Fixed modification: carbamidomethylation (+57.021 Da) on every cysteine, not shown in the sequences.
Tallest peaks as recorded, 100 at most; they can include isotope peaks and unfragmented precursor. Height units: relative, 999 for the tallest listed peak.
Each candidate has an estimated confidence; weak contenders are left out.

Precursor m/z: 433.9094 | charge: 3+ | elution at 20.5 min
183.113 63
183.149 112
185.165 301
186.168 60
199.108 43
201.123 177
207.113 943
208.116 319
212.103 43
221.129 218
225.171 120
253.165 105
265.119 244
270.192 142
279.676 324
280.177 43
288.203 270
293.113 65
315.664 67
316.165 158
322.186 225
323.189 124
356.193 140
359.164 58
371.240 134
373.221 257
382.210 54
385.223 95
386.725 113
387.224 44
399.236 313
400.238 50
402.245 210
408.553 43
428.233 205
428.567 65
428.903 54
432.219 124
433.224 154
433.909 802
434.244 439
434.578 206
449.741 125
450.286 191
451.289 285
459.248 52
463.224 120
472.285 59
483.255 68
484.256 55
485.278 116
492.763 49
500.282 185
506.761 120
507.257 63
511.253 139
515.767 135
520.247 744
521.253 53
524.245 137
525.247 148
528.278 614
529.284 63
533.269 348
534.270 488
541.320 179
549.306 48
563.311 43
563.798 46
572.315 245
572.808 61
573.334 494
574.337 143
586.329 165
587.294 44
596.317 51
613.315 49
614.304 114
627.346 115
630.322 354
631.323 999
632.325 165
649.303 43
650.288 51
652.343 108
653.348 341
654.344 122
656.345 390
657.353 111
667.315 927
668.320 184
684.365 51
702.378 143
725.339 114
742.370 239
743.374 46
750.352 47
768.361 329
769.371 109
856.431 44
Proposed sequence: RLEEVDRNIR [0.99]
PTMs: none; Mass error: +0.7 ppm; Share of listed intensity explained: 35%; Cleavages seen: 9 of 9; Observed mass: 1298.706 Da
Matched peaks: 253.165 = b2-17; 270.192 = b2; 279.676 = y4^2; 280.177 = y4^2 isotope; 288.203 = y2; 371.240 = a3; 382.210 = b3-17; 385.223 = y3-17; 386.725 = y6^2; 387.224 = y6^2 isotope; 399.236 = b3; 400.238 = b3 isotope; 402.245 = y3; 428.233 = precursor-17^3; 428.567 = precursor-17^3 isotope; 428.903 = precursor-17^3 2nd isotope; 433.909 = precursor^3; 434.244 = precursor^3 isotope; 434.578 = precursor^3 2nd isotope; 449.741 = b7^2; 500.282 = a4; 506.761 = b8^2; 511.253 = b4-17; 515.767 = y8^2; 528.278 = b4; 529.284 = b4 isotope; 541.320 = y4-17; 563.311 = b9^2; 563.798 = y9-17^2; 572.315 = y9^2; 627.346 = b5; 656.345 = y5-17; 657.353 = y5-17 isotope; 725.339 = b6-17; 742.370 = b6; 743.374 = b6 isotope

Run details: Sample origin: Leishmania mexicana MHOM/GT/2001/U1103. Sample details: strain: MHOM/GT/2001/U1103 Cas9 T7; material: flagellar skeletons (axonemes) of promastigotes; genotype: parental (Cas9 T7); extract: detergent- and salt-insoluble flagellar skeleton fraction. Digestion: trypsin. These are HCD spectra acquired on Q Exactive.